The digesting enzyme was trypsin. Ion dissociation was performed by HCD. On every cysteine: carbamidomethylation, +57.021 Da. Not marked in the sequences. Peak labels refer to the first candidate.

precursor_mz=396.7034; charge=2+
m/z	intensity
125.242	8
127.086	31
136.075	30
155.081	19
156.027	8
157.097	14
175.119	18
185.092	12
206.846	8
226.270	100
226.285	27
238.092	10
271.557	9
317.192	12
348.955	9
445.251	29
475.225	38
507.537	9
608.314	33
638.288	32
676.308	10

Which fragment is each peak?
175.119 is y1 +R | 317.192 is y3 +AA | 445.251 is y4 +Q | 608.314 is y5 +Y | 185.092 is b2 +SP | 157.097 is a2 | 136.075 is immonium Y

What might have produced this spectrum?
SPYQAAR, fairly high